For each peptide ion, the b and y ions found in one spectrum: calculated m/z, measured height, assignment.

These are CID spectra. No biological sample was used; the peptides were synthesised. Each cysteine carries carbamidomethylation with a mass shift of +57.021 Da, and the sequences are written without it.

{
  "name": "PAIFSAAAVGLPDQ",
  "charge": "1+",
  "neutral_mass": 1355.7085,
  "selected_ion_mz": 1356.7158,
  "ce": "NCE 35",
  "peaks": [[429.250, 3, "b4"], [516.282, 3, "b5"], [529.262, 3, "y5"], [587.319, 3, "b6"], [628.330, 2, "y6"], [658.356, 8, "b7"], [699.367, 10, "y7"], [729.393, 29, "b8"], [770.404, 2, "y8"], [828.461, 61, "b9"], [885.483, 52, "b10"], [928.473, 1, "y10"], [998.567, 100, "b11"], [1075.542, 2, "y11"], [1095.620, 2, "b12"], [1210.647, 6, "b13"]]
}

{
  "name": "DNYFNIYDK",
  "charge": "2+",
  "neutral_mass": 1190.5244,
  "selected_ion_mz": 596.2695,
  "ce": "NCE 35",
  "peaks": [[230.077, 35, "b2"], [262.140, 13, "y2"], [393.140, 30, "b3"], [400.203, 2, "y6(2+)"], [425.203, 35, "y3"], [481.735, 8, "y7(2+)"], [538.287, 17, "y4"], [540.209, 20, "b4"], [652.330, 47, "y5"], [654.252, 3, "b5"], [767.336, 17, "b6"], [799.398, 100, "y6"], [930.399, 6, "b7"], [962.462, 69, "y7"], [1045.426, 9, "b8"]]
}

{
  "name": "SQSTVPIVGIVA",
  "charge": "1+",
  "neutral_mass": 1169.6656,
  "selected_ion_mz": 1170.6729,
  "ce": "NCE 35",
  "peaks": [[503.246, 4, "b5"], [668.434, 100, "y7"], [713.383, 7, "b7"], [767.503, 3, "y8"], [812.451, 18, "b8"], [868.550, 2, "y9"], [869.473, 8, "b9"], [982.557, 56, "b10"], [1081.625, 94, "b11"]]
}

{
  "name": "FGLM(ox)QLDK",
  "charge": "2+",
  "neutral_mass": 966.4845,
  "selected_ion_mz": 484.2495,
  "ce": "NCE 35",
  "peaks": [[147.113, 11, "y1"], [205.097, 30, "b2"], [262.140, 43, "y2"], [318.181, 18, "b3"], [325.663, 2, "y5(2+)"], [375.224, 17, "y3"], [382.205, 59, "y6(2+)"], [410.715, 13, "y7(2+)"], [465.217, 28, "b4"], [503.282, 34, "y4"], [593.275, 9, "b5"], [650.318, 95, "y5"], [706.359, 22, "b6"], [763.402, 61, "y6"], [820.423, 100, "y7"], [821.386, 74, "b7"]]
}

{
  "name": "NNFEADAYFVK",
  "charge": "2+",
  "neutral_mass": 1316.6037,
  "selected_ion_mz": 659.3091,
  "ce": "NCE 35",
  "peaks": [[229.093, 25, "b2"], [246.181, 5, "y2"], [376.162, 43, "b3"], [393.250, 23, "y3"], [471.732, 7, "y8(2+)"], [505.204, 20, "b4"], [545.266, 11, "y9(2+)"], [556.313, 22, "y4"], [576.241, 8, "b5"], [602.288, 11, "y10(2+)"], [627.350, 18, "y5"], [691.268, 5, "b6"], [742.377, 39, "y6"], [762.305, 5, "b7"], [813.414, 79, "y7"], [925.369, 10, "b8"], [942.457, 100, "y8"], [1072.437, 5, "b9"], [1089.525, 82, "y9"], [1171.505, 10, "b10"]]
}